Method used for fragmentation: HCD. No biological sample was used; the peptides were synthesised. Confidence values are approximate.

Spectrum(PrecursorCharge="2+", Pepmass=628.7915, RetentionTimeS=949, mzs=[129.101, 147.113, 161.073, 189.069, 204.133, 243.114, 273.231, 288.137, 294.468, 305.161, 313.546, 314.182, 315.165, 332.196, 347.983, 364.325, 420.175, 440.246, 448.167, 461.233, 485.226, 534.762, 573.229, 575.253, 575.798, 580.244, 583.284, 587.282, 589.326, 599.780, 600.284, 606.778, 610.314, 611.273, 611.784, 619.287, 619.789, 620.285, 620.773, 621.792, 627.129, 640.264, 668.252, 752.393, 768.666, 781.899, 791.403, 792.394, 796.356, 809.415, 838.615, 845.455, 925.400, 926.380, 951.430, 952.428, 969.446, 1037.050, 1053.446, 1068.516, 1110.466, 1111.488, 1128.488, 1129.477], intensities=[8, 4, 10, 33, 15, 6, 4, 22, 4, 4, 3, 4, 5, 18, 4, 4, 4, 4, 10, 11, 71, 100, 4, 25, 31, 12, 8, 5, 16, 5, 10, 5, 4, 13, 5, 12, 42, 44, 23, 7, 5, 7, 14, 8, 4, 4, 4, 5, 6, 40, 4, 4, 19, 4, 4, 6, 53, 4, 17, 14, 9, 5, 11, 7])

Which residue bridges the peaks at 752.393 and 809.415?
gap=57.022; residue=glycine (G); residue mass=57.021

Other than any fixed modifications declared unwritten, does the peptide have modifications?
Yes, specifically carbamidomethylation on C4.

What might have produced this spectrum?
GMVC[Carbamidomethyl]GYKEQGK (99%)

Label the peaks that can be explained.
534.762: y9++, 485.226: y8++, 969.446: y8, 620.285: p-NH3++, 619.789: p-H2O++, 809.415: y7, 189.069: b2, 288.137: b3, 925.400: b8, 332.196: y3, 1053.446: b9, 589.326: y5, 204.133: y2, 1068.516: y9, 668.252: b6, 461.233: y4, 600.284: y10++, 161.073: a2, 448.167: b4, 1110.466: b10, 752.393: y6, 129.101: y1-H2O, 952.428: y8-NH3, 796.356: b7, 792.394: y7-NH3, 315.165: y3-NH3, 314.182: y3-H2O, 791.403: y7-H2O, 420.175: a4, 951.430: y8-H2O, 147.113: y1